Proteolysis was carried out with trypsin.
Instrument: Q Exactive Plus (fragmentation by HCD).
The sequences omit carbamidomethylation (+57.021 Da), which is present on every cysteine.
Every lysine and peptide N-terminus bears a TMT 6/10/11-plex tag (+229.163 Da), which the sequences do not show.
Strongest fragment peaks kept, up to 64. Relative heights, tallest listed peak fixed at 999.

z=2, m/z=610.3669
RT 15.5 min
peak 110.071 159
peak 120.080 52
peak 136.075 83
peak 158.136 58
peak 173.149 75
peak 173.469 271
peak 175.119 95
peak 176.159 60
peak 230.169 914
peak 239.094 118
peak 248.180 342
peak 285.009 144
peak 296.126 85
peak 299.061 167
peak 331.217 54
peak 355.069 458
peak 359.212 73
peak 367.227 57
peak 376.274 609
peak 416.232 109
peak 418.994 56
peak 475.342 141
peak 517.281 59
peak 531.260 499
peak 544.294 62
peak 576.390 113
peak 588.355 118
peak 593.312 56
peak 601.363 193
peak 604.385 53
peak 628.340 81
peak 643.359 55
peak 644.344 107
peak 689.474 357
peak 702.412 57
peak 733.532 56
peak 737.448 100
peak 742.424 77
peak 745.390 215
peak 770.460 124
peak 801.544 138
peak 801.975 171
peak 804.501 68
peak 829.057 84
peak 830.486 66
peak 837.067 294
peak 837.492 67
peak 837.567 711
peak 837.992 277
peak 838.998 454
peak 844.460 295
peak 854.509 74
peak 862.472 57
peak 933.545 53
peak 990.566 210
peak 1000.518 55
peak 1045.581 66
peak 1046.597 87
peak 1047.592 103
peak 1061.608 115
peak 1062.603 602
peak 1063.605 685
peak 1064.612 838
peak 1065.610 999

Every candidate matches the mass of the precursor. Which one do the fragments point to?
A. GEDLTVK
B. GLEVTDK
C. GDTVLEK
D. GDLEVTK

A, i.e. GEDLTVK.

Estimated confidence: 0.99
Fragment annotation:
| m/z | ion |
|---|---|
| 376.274 | y1 |
| 475.342 | y2 |
| 576.390 | y3 |
| 689.474 | y4 |
| 804.501 | y5 |
| 933.545 | y6 |
| 416.232 | b2 |
| 531.260 | b3 |
| 644.344 | b4 |
| 745.390 | b5 |
| 844.460 | b6 |
| 601.363 | precursor-H2O++ |
| 230.169 | cleaved tag |